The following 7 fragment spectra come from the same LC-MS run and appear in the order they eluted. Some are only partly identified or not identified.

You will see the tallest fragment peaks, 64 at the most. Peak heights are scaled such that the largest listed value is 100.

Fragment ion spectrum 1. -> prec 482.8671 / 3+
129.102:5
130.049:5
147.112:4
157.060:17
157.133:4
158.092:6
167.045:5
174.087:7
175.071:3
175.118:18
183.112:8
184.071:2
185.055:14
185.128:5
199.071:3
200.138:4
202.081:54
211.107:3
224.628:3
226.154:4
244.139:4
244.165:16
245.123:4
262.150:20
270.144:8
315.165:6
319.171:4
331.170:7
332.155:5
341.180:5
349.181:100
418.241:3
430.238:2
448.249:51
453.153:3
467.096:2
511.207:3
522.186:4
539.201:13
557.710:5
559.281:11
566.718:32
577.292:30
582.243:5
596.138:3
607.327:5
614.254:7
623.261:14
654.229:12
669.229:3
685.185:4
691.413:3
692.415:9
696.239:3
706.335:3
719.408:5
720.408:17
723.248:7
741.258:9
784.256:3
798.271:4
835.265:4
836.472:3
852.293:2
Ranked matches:
#1 SNLAEDSEEVSSR, carrying an aluminium ion in place of three protons (+23.958 Da) at an undetermined site (strong, 90%)
Matched peaks: 157.060: internal SS-H2O | 157.133: internal LA-CO | 158.092: y1-NH3 | 174.087: a2 | 175.071: internal SS | 175.118: y1 | 184.071: b2-H2O | 185.055: b2-NH3 | 185.128: internal LA | 202.081: b2 | 224.628: y4++ | 244.139: y2-H2O | 245.123: y2-NH3 | 262.150: y2 | 315.165: b3 | 331.170: y3-H2O | 332.155: y3-NH3 | 349.181: y3 | 430.238: y4-H2O | 448.249: y4 | 453.153: internal LAE[Cation:Al]D | 511.207: a5 | 539.201: b5 | 557.710: y10-H2O++ | 559.281: y5-H2O | 566.718: y10++ | 577.292: y5 | 614.254: y11-H2O++ | 623.261: y11++ | 654.229: b6 | 706.335: y6 | 723.248: b7-H2O | 741.258: b7 | 852.293: b8-H2O

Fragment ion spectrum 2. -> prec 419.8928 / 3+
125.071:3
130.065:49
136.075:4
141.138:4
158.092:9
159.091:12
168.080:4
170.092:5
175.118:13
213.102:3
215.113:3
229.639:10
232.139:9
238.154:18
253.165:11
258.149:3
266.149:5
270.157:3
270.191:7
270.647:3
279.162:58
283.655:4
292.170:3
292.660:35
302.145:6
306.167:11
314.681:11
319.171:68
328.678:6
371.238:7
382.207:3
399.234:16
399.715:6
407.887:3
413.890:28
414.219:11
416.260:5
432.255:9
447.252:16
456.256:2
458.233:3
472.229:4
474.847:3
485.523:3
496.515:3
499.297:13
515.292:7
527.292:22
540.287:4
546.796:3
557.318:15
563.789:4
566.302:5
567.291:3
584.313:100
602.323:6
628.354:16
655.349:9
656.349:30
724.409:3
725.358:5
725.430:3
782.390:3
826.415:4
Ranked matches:
#1 LREWAST[Dehydrated]LSGR (strong, 85%)
Elemental formula: C55H88N18O16
Matched peaks: 158.092: y1-NH3 | 159.091: immonium W | 175.118: y1 | 215.113: y2-NH3 | 232.139: y2 | 253.165: b2-NH3 | 258.149: y5++ | 270.191: b2 | 292.660: y6-H2O++ | 302.145: y3-NH3 | 319.171: y3 | 328.678: b5++ | 371.238: a3 | 382.207: b3-NH3 | 399.234: b3 | 413.890: prec-H2O+++ | 414.219: prec-NH3+++ | 432.255: y4 | 472.229: internal REW | 515.292: y5 | 563.789: y10-H2O++ | 584.313: y6-H2O | 602.323: y6 | 628.354: a5 | 655.349: y7-H2O | 656.349: b5 | 826.415: b7

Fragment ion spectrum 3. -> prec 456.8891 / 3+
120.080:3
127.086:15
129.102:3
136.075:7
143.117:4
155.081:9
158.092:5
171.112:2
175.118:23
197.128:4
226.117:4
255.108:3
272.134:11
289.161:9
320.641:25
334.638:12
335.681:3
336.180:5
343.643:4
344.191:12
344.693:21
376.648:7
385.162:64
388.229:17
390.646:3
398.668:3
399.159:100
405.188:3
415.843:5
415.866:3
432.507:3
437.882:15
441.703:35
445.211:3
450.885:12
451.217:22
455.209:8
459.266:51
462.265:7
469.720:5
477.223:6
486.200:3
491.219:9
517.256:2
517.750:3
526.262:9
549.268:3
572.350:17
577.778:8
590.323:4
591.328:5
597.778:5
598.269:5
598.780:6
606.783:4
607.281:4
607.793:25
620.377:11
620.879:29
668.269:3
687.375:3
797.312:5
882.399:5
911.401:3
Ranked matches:
#1 GPYIAQEIAVNR with a calcium ion in place of two protons (+37.947 Da); the site is not settled (strong, 90%)
Matched peaks: 127.086: a2 | 136.075: immonium Y | 155.081: b2 | 158.092: y1-NH3 | 175.118: y1 | 272.134: y2-NH3 | 289.161: y2 | 388.229: y3 | 437.882: y11+++ | 450.885: prec-H2O+++ | 451.217: prec-NH3+++ | 459.266: y4 | 469.720: y8++ | 517.256: y9-H2O++ | 517.750: y9-NH3++ | 526.262: y9++ | 572.350: y5 | 607.793: y10++ | 797.312: b7

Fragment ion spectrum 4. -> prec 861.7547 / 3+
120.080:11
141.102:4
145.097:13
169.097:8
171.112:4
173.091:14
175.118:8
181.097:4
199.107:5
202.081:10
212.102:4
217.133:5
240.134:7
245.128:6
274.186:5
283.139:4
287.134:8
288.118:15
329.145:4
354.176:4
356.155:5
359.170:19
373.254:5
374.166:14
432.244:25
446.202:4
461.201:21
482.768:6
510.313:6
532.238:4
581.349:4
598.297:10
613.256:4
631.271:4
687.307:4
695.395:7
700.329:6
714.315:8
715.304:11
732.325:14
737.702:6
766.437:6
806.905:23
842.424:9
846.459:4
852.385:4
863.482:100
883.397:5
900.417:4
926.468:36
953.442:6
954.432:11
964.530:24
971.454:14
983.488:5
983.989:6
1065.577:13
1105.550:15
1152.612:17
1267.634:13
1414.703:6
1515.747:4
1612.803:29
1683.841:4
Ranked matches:
#1 TANSPFNPAAPTFDSTTPANAHVVR (very strong, 99%)
Elemental formula: C113H171N33O37
Matched peaks: 120.080: immonium F | 141.102: internal PA-CO | 145.097: a2 | 169.097: internal PA | 171.112: internal PT-CO | 173.091: b2 | 175.118: y1 | 181.097: internal PT-H2O | 199.107: internal PT | 202.081: internal NS | 212.102: internal NP | 217.133: internal PF-CO | 240.134: internal PAA | 245.128: internal PF | 274.186: y2 | 283.139: internal NPA | 287.134: b3 | 354.176: internal NPAA | 356.155: b4-H2O | 359.170: internal PFN | 373.254: y3 | 374.166: b4 | 432.244: y8++ | 446.202: internal NSPF | 461.201: internal PTFD | 482.768: y9++ | 510.313: y4 | 581.349: y5 | 598.297: internal PFNPAA | 695.395: y6 | 714.315: b7-H2O | 715.304: b7-NH3 | 732.325: b7 | 766.437: y7 | 806.905: y15++ | 842.424: y16++ | 846.459: y8-NH3 | 863.482: y8 | 883.397: b9-NH3 | 900.417: b9 | 926.468: y18++ | 953.442: b10-H2O | 954.432: b10-NH3 | 964.530: y9 | 971.454: b10 | 983.488: y19++ | 983.989: y19++ iso1 | 1065.577: y10 | 1105.550: y21++ | 1152.612: y11 | 1267.634: y12 | 1414.703: y13 | 1515.747: y14 | 1612.803: y15 | 1683.841: y16

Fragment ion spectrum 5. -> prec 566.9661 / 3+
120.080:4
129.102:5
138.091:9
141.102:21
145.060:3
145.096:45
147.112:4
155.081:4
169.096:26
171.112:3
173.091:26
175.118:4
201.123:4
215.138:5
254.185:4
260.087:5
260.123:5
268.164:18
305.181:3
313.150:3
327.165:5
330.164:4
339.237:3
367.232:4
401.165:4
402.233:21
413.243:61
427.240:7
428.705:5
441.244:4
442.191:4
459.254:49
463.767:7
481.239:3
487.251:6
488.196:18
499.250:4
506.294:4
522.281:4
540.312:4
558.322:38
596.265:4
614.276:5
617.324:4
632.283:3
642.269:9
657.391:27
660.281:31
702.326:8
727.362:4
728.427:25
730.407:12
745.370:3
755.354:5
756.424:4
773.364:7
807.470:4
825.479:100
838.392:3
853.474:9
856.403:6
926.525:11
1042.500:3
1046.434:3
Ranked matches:
#1 TASGS[Formyl]IDITPAVVGPGTK (weak, 60%)
#2 TAS[Formyl]GSIDITPAVVGPGTK (very weak, 5%)
The site of the modification is ambiguous.
Matched peaks for the leading candidate: 129.102: y1-H2O | 141.102: internal PA-CO | 145.060: internal SG | 145.096: a2 | 147.112: y1 | 155.081: b2-H2O | 169.096: internal PA | 171.112: internal AV | 173.091: b2 | 215.138: internal IT | 260.087: internal SGS[Formyl] | 260.123: b3 | 268.164: internal PAV | 305.181: y3 | 313.150: internal GPGT | 330.164: internal DIT | 367.232: internal PAVV | 401.165: internal GS[Formyl]ID | 402.233: y4 | 413.243: y9++ | 441.244: y5-H2O | 459.254: y5 | 463.767: y10++ | 540.312: y6-H2O | 558.322: y6 | 632.283: a7 | 642.269: b7-H2O | 657.391: y7 | 660.281: b7 | 728.427: y8 | 745.370: a8 | 755.354: b8-H2O | 773.364: b8 | 807.470: y9-H2O | 825.479: y9 | 856.403: b9-H2O | 926.525: y10 | 1042.500: b11

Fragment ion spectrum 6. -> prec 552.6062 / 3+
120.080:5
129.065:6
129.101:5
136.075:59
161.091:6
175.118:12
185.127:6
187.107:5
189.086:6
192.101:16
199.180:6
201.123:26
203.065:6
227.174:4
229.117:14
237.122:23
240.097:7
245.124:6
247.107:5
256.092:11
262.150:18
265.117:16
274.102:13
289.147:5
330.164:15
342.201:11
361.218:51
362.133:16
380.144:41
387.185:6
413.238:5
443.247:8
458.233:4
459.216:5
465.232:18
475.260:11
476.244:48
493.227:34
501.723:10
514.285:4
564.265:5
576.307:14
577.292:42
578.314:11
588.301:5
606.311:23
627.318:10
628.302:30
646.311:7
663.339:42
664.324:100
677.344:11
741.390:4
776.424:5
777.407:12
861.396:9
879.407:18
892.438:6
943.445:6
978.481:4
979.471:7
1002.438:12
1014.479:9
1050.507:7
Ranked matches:
#1 YTDLIASDISTN[Deamidated]VSR (very strong, 98%)
Elemental formula: C70H114N18O28
Matched peaks: 136.075: immonium Y | 161.091: internal ST-CO | 175.118: y1 | 185.127: internal IA | 187.107: internal VS | 189.086: internal ST | 199.180: internal LI-CO | 201.123: internal IS | 203.065: internal SD | 227.174: internal LI | 229.117: internal DL | 237.122: a2 | 245.124: y2-NH3 | 247.107: b2-H2O | 256.092: internal ASD-H2O | 262.150: y2 | 265.117: b2 | 274.102: internal ASD | 289.147: y5++ | 330.164: internal TDL | 342.201: internal DLI | 361.218: y3 | 362.133: b3-H2O | 380.144: b3 | 387.185: internal IASD | 413.238: internal DLIA | 443.247: internal TDLI | 458.233: y4-H2O | 459.216: y4-NH3 | 465.232: a4 | 476.244: y4 | 493.227: b4 | 577.292: y5 | 578.314: a5 | 588.301: b5-H2O | 606.311: b5 | 646.311: y6-H2O | 664.324: y6 | 677.344: b6 | 777.407: y7 | 861.396: b8-H2O | 879.407: b8 | 892.438: y8 | 979.471: y9 | 1050.507: y10

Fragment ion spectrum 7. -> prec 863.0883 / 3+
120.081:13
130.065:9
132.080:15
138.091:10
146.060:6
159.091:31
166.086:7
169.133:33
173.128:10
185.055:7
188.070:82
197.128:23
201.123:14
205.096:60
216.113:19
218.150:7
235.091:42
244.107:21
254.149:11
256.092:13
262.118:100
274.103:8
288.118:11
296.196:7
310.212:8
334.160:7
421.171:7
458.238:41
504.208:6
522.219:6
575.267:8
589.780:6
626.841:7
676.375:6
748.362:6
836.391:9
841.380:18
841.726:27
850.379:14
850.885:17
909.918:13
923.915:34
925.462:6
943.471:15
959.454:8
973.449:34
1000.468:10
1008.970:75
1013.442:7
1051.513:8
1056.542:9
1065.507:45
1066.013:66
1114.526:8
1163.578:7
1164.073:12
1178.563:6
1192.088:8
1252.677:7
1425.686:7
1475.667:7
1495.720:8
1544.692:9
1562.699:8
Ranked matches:
#1 DSAFTPAHWWLYSHFVALPVGW (very strong, 99%)
Elemental formula: C129H167N29O29
Matched peaks: 120.081: immonium F | 159.091: immonium W | 169.133: internal PV-CO | 185.055: b2-H2O | 197.128: internal PV | 205.096: y1 | 244.107: y2-H2O | 254.149: internal PVG | 256.092: b3-H2O | 262.118: y2 | 274.103: b3 | 310.212: internal LPV | 421.171: b4 | 458.238: y4 | 504.208: b5-H2O | 522.219: b5 | 841.380: b14-H2O++ | 850.379: b14++ | 850.885: b14++ iso1 | 923.915: b15++ | 973.449: b16++ | 1008.970: b17++ | 1013.442: b9 | 1065.507: b18++ | 1066.013: b18++ iso1 | 1163.578: b20++ | 1164.073: b20++ iso1 | 1192.088: b21++ | 1475.667: b12 | 1544.692: b13-H2O | 1562.699: b13

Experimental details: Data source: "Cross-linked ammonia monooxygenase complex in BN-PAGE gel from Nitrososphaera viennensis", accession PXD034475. Derived from Nitrososphaera viennensis EN76. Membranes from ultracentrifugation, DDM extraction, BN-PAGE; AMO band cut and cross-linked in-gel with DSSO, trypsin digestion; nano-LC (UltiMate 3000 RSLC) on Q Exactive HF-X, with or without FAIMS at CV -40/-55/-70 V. Recorded for this sample: strain: EN76; material: membrane protein complex (ammonia monooxygenase band); treatment: DSSO cross-linking; medium: freshwater medium with ammonium chloride and pyruvate, continuous culture; extract: DDM membrane extract, BN-PAGE band 7. Cleavage enzyme: trypsin. The experiment used HCD for fragmentation.